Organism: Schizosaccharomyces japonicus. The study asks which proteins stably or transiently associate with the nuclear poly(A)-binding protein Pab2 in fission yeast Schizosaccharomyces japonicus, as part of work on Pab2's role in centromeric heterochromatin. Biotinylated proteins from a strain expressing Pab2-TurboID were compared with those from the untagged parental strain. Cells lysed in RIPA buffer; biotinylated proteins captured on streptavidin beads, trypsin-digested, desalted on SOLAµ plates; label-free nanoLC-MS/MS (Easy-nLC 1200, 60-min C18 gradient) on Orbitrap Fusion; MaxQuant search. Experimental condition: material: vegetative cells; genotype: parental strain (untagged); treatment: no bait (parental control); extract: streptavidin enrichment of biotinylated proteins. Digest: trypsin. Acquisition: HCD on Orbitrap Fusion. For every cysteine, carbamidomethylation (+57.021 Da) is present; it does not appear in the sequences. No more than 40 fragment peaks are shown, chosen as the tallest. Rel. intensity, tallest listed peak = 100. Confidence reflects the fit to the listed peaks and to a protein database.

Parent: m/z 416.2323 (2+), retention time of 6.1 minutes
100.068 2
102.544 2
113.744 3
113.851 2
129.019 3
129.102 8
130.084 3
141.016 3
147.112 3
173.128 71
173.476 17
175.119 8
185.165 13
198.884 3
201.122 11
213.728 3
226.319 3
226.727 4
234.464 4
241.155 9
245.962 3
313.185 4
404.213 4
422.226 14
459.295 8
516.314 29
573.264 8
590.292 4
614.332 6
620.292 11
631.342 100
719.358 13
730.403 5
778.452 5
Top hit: TVDGPSKK
Confidence: 99%
Alternatives: none close
PTMs: none | Elemental formula: C35H62N10O13 | Order not fixed by the main ion series: P5-K7
Assignments: {"y1-H2O": 129.102, "y1-NH3": 130.084, "y1": 147.112, "a2": 173.128, "b2": 201.122, "internal-PSK": 313.185, "y4": 459.295, "y5": 516.314, "y6": 631.342, "y7": 730.403}